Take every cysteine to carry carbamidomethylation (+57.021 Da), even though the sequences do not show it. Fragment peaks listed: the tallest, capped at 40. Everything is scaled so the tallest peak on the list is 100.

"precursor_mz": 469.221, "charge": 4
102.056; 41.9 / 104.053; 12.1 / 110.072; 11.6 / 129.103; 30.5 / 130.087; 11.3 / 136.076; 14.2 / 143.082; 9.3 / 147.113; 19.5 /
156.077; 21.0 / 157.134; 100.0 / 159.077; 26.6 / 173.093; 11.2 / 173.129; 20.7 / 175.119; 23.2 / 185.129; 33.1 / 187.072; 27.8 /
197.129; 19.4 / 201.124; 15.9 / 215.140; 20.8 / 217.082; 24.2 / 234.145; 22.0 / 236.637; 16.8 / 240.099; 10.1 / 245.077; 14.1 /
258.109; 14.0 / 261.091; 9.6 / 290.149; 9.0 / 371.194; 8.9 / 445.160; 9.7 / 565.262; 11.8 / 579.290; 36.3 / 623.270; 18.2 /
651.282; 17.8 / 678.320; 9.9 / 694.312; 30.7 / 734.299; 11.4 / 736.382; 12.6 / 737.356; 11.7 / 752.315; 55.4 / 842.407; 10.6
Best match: KMPTEGESTADGSAEVHK
Chance of being right: 60%
Also possible: another sequence or form (confidence 40%)
Neutral mass: 1872.855 Da
Matched peaks: 102.056 is imm. E, 104.053 is imm. M, 110.072 is imm. H, 129.103 is y1-18, 130.087 is y1-17, 147.113 is y1, 842.407 is y8

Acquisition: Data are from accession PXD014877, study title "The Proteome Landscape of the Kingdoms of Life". Sample details: organism: Gallus gallus; fraction: high-pH fraction 7. Digestion: trypsin. Instrument and fragmentation method: Q Exactive, HCD.